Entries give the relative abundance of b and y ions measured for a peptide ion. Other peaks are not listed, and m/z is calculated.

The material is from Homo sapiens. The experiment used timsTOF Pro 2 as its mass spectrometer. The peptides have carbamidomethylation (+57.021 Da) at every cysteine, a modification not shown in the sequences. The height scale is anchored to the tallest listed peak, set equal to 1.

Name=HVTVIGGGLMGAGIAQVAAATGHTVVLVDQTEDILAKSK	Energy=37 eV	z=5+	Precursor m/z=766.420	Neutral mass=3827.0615
* 304.182 -> 0.18 (b6²⁺),
* 332.692 -> 0.38 (b7²⁺),
* 361.203 -> 0.28 (b8²⁺),
* 362.240 -> 0.40 (y3),
* 417.745 -> 0.36 (b9²⁺),
* 433.277 -> 0.21 (y4),
* 437.251 -> 0.21 (b4),
* 483.266 -> 0.27 (b10²⁺),
* 511.776 -> 0.36 (b11²⁺),
* 546.361 -> 0.17 (y5),
* 547.295 -> 0.05 (b12²⁺),
* 550.335 -> 0.28 (b5),
* 566.814 -> 0.17 (y10²⁺),
* 575.805 -> 0.32 (b13²⁺),
* 607.356 -> 0.25 (b6),
* 624.328 -> 0.11 (y11²⁺),
* 659.445 -> 0.24 (y6),
* 664.378 -> 0.10 (b7),
* 667.866 -> 0.24 (b15²⁺),
* 673.862 -> 0.47 (y12²⁺),
* 721.399 -> 0.79 (b8),
* 730.404 -> 0.30 (y13²⁺),
* 731.895 -> 0.24 (b16²⁺),
* 774.472 -> 0.21 (y7),
* 779.938 -> 0.21 (y14²⁺),
* 781.430 -> 0.26 (b17²⁺),
* 816.948 -> 0.14 (b18²⁺),
* 834.483 -> 1.00 (b9),
* 879.996 -> 0.25 (y16²⁺),
* 903.515 -> 0.39 (y8),
* 938.509 -> 0.10 (b21²⁺),
* 948.525 -> 0.30 (y17²⁺),
* 965.524 -> 0.29 (b10),
* 977.036 -> 0.26 (y18²⁺),
* 1004.562 -> 0.21 (y9),
* 1022.545 -> 0.19 (b11),
* 1027.560 -> 0.22 (y19²⁺),
* 1035.549 -> 0.12 (b23²⁺),
* 1063.079 -> 0.19 (y20²⁺),
* 1093.582 -> 0.21 (b12),
* 1098.597 -> 0.32 (y21²⁺),
* 1132.621 -> 0.14 (y10),
* 1134.116 -> 0.25 (y22²⁺),
* 1135.607 -> 0.19 (b25²⁺),
* 1150.604 -> 0.08 (b13),
* 1183.650 -> 0.33 (y23²⁺),
* 1185.142 -> 0.14 (b26²⁺),
* 1241.684 -> 0.11 (b27²⁺),
* 1247.648 -> 0.18 (y11),
* 1247.679 -> 0.25 (y24²⁺),
* 1263.688 -> 0.08 (b14),
* 1283.198 -> 0.30 (y25²⁺),
* 1334.725 -> 0.19 (b15),
* 1346.716 -> 0.09 (y12),
* 1348.731 -> 0.08 (b29²⁺),
* 1459.800 -> 0.06 (y13),
* 1558.869 -> 0.08 (y14)
END

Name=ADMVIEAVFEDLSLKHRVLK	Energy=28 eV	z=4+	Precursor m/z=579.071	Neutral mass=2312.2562
* 652.425 -> 0.41 (y5),
* 730.344 -> 0.80 (b7),
* 742.933 -> 0.68 (y12²⁺),
* 827.986 -> 1.00 (y14²⁺),
* 892.507 -> 0.85 (y15²⁺)
END

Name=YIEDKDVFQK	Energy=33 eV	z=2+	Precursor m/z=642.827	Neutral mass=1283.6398
* 406.197 -> 1.00 (b3),
* 422.240 -> 0.44 (y3),
* 636.335 -> 0.54 (y5),
* 764.430 -> 0.92 (y6),
* 863.415 -> 0.52 (b7),
* 879.457 -> 0.33 (y7),
* 1008.500 -> 0.77 (y8),
* 1010.483 -> 0.59 (b8),
* 1138.542 -> 0.52 (b9)
END

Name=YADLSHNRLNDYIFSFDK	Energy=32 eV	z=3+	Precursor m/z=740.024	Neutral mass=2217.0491
* 235.108 -> 0.40 (b2),
* 262.140 -> 0.62 (y2),
* 350.135 -> 0.57 (b3),
* 463.219 -> 0.33 (b4),
* 479.230 -> 0.37 (b8²⁺),
* 496.240 -> 0.33 (y4),
* 535.773 -> 0.39 (b9²⁺),
* 550.251 -> 0.38 (b5),
* 592.794 -> 0.41 (b10²⁺),
* 643.309 -> 0.33 (y5),
* 650.307 -> 0.55 (b11²⁺),
* 687.310 -> 0.31 (b6),
* 731.839 -> 0.63 (b12²⁺),
* 756.393 -> 0.33 (y6),
* 766.381 -> 0.57 (y12²⁺),
* 788.381 -> 0.49 (b13²⁺),
* 801.353 -> 0.28 (b7),
* 834.910 -> 0.57 (y13²⁺),
* 861.915 -> 0.40 (b14²⁺),
* 878.426 -> 1.00 (y14²⁺),
* 905.431 -> 0.35 (b15²⁺),
* 919.456 -> 0.48 (y7),
* 934.968 -> 0.62 (y15²⁺),
* 978.966 -> 0.30 (b16²⁺),
* 992.482 -> 0.49 (y16²⁺),
* 1028.000 -> 0.75 (y17²⁺),
* 1034.483 -> 0.17 (y8),
* 1036.479 -> 0.85 (b17²⁺),
* 1148.526 -> 0.04 (y9),
* 1261.610 -> 0.20 (y10),
* 1299.608 -> 0.20 (b11)
END

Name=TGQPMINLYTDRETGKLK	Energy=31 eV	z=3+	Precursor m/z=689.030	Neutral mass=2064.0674
* 260.197 -> 0.20 (y2),
* 287.135 -> 0.28 (b3),
* 384.188 -> 0.11 (b4),
* 416.256 -> 0.17 (y7²⁺),
* 445.313 -> 0.09 (y4),
* 515.228 -> 0.07 (b5),
* 524.293 -> 0.09 (y9²⁺),
* 546.361 -> 0.09 (y5),
* 605.825 -> 0.18 (y10²⁺),
* 628.312 -> 0.06 (b6),
* 662.367 -> 0.23 (y11²⁺),
* 719.388 -> 0.11 (y12²⁺),
* 742.355 -> 0.09 (b7),
* 760.364 -> 0.12 (b13²⁺),
* 775.930 -> 0.17 (y13²⁺),
* 831.505 -> 0.08 (y7),
* 841.451 -> 0.15 (y14²⁺),
* 855.439 -> 0.12 (b8),
* 889.977 -> 1.00 (y15²⁺),
* 954.006 -> 0.13 (y16²⁺),
* 982.517 -> 0.09 (y17²⁺),
* 1047.579 -> 0.10 (y9),
* 1210.643 -> 0.05 (y10)
END

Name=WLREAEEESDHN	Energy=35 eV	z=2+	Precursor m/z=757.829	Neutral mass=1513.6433
* 270.120 -> 0.88 (y2),
* 385.147 -> 0.57 (y3),
* 456.272 -> 1.00 (b3),
* 656.352 -> 0.96 (b5),
* 730.264 -> 0.60 (y6),
* 785.394 -> 0.49 (b6),
* 914.437 -> 0.44 (b7),
* 1130.511 -> 0.37 (b9),
* 1245.538 -> 0.52 (b10)
END

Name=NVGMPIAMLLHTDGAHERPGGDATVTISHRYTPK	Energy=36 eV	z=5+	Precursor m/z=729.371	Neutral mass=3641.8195
* 244.166 -> 0.48 (y2),
* 271.140 -> 0.62 (b3),
* 401.222 -> 0.45 (y6²⁺),
* 402.181 -> 0.04 (b4),
* 444.738 -> 0.42 (y7²⁺),
* 508.277 -> 0.31 (y4),
* 551.804 -> 0.53 (y9²⁺),
* 725.863 -> 1.00 (b14²⁺),
* 801.437 -> 0.46 (y6),
* 888.469 -> 0.34 (y7),
* 927.479 -> 0.43 (b9),
* 1021.009 -> 0.31 (b19²⁺),
* 1049.520 -> 0.09 (b20²⁺),
* 1097.062 -> 0.30 (y20²⁺),
* 1102.600 -> 0.32 (y9),
* 1171.062 -> 0.48 (b23²⁺),
* 1233.610 -> 0.43 (y23²⁺)
END

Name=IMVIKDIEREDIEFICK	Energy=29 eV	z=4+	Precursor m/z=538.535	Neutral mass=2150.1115
* 245.132 -> 0.82 (b2),
* 307.143 -> 0.44 (y2),
* 344.200 -> 0.46 (b3),
* 420.228 -> 0.77 (y3),
* 567.296 -> 0.62 (y4),
* 671.855 -> 0.67 (b11²⁺),
* 696.339 -> 0.36 (y5),
* 726.364 -> 0.56 (y11²⁺),
* 783.877 -> 0.76 (y12²⁺),
* 809.423 -> 0.63 (y6),
* 847.925 -> 1.00 (y13²⁺),
* 866.453 -> 0.57 (b14²⁺),
* 904.467 -> 0.43 (y14²⁺),
* 1019.521 -> 0.32 (y16²⁺)
END

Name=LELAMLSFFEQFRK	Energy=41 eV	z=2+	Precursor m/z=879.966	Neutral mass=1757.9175
* 243.134 -> 0.68 (b2),
* 356.218 -> 0.86 (b3),
* 427.255 -> 0.71 (b4),
* 450.282 -> 0.74 (y3),
* 558.296 -> 0.71 (b5),
* 578.341 -> 0.76 (y4),
* 671.380 -> 0.82 (b6),
* 707.383 -> 0.56 (y5),
* 758.412 -> 0.51 (b7),
* 854.452 -> 0.75 (y6),
* 1001.520 -> 1.00 (y7),
* 1088.552 -> 0.85 (y8),
* 1181.591 -> 0.15 (b10),
* 1201.636 -> 0.96 (y9),
* 1332.677 -> 0.92 (y10),
* 1403.714 -> 0.44 (y11),
* 1516.798 -> 0.35 (y12)
END

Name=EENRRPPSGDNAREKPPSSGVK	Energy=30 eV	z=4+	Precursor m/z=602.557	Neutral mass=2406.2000
* 303.203 -> 0.73 (y3),
* 529.237 -> 0.38 (b4),
* 578.328 -> 0.45 (y11²⁺),
* 635.349 -> 0.57 (y12²⁺),
* 671.372 -> 1.00 (y7)
END

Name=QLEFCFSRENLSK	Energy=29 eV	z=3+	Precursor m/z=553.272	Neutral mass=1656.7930
* 417.227 -> 0.69 (y7²⁺),
* 461.272 -> 0.37 (y4),
* 490.762 -> 0.97 (y8²⁺),
* 518.261 -> 0.64 (b4),
* 570.777 -> 1.00 (y9²⁺),
* 590.314 -> 0.85 (y5),
* 644.311 -> 0.74 (y10²⁺),
* 708.832 -> 0.78 (y11²⁺),
* 765.375 -> 0.50 (y12²⁺),
* 980.516 -> 0.45 (y8)
END

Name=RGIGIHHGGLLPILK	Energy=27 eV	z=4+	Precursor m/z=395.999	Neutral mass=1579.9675
* 260.197 -> 0.28 (y2),
* 384.235 -> 0.13 (b4),
* 443.244 -> 1.00 (b9²⁺),
* 470.334 -> 0.30 (y4),
* 497.319 -> 0.36 (b5),
* 499.786 -> 0.44 (b10²⁺),
* 634.378 -> 0.41 (b6),
* 947.604 -> 0.42 (y9)
END

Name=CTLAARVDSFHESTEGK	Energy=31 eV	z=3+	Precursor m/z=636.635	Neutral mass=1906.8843
* 394.183 -> 0.81 (y7²⁺),
* 446.207 -> 0.65 (b4),
* 511.233 -> 0.95 (y9²⁺),
* 521.257 -> 0.44 (y5),
* 561.274 -> 0.52 (b10²⁺),
* 629.804 -> 1.00 (b11²⁺),
* 650.299 -> 0.34 (y6),
* 694.325 -> 0.52 (b12²⁺),
* 696.331 -> 0.69 (y12²⁺),
* 731.850 -> 0.88 (y13²⁺),
* 737.841 -> 0.63 (b13²⁺),
* 767.368 -> 0.78 (y14²⁺),
* 787.358 -> 0.40 (y7),
* 788.365 -> 0.40 (b14²⁺),
* 823.910 -> 0.88 (y15²⁺),
* 852.886 -> 0.70 (b15²⁺),
* 874.434 -> 0.53 (y16²⁺),
* 881.397 -> 0.47 (b16²⁺),
* 887.440 -> 0.43 (b8),
* 934.427 -> 0.14 (y8),
* 974.472 -> 0.44 (b9),
* 1021.458 -> 0.40 (y9),
* 1121.541 -> 0.38 (b10)
END